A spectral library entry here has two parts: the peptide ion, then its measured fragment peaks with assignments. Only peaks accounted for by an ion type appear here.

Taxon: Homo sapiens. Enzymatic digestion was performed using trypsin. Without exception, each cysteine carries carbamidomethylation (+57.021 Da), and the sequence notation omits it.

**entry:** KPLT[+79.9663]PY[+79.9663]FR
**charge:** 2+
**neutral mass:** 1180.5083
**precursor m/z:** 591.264
No.          m/e          intensity    ion
===================================================
1            392.156      126          int. PLT[+79.9663]
2            422.273      340          b4-98
3            527.218      155          y7^2
4            542.270      217          precursor-98^2
5            582.253      215          precursor-18^2
6            582.755      548          precursor-17^2
7            662.271      999          y4
8            745.306      453          y5-98
9            843.287      78           y5
10           858.391      151          y6-98
Certainty: 99%

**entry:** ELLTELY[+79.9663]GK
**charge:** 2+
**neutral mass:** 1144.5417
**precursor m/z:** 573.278
No.          m/e          intensity    ion
===================================================
1            215.139      74           a2
2            216.041      76           imm Y(ph)
3            243.133      72           b2
4            338.210      89           b3-18
5            447.161      88           y3
6            452.221      71           y7^2
7            560.249      633          y4
8            586.308      89           b5
9            671.289      75           y5-18
10           689.291      554          y5
11           790.338      999          y6
12           903.420      452          y7
Certainty: 99%